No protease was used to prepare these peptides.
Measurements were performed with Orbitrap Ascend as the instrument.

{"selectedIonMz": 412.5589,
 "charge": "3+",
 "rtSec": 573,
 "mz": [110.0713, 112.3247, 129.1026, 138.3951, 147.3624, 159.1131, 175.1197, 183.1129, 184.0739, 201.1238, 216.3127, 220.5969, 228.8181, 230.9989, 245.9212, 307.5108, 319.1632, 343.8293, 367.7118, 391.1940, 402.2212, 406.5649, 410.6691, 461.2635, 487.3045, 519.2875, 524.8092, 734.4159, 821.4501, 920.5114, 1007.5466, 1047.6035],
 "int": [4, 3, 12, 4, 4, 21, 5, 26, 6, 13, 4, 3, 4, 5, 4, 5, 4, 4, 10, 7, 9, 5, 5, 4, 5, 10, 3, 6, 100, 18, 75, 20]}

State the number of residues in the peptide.
The peptide has 11 residues.

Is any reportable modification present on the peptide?
No, none.

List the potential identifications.
EVSVSSKKSER
Certainty: 99%
Other possibilities: none close

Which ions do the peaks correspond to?
| m/z | ion |
|---|---|
| 175.1197 | y1+ |
| 201.1238 | a2+ |
| 307.5108 | y8+++ |
| 367.7118 | y6++ |
| 391.1940 | y3+ |
| 402.2212 | y7-H2O++ |
| 519.2875 | y4+ |
| 734.4159 | y6+ |
| 821.4501 | y7+ |
| 920.5114 | y8+ |
| 1007.5466 | y9+ |